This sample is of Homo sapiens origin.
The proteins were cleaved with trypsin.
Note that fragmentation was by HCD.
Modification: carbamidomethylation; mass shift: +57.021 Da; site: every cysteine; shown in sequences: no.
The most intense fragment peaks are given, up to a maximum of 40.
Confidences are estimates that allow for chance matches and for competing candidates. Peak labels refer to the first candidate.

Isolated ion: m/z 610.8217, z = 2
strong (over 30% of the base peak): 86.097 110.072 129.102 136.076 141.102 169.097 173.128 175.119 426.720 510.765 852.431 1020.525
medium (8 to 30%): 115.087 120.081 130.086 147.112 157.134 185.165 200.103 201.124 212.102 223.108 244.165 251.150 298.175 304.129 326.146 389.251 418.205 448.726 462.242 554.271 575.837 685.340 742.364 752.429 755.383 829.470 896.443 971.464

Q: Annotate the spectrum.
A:
imm(L/I) 86.097
imm(H) 110.072
int PA-CO 141.102
int PA 169.097
a2 173.128
y1 175.119
b2 201.124
int PN 212.102
b3 298.175
y3 389.251
y7-NH3(2+) 418.205
y7(2+) 426.720
y8(2+) 462.242
y9(2+) 510.765
y6 755.383
y7 852.431
y9 1020.525

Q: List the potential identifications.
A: SLPAPNHDTLR
Confidence: 0.99
Also possible: none

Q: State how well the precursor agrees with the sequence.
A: m/z calculated: 610.8227. Resulting error: -1.7 ppm.

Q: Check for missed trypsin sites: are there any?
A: No site was missed.

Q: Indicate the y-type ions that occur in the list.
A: y1, y3, y6, y7, y8 and y9.

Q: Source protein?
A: Rho GTPase-activating protein 27 (ARHGAP27, Q6ZUM4), residues 813 to 823.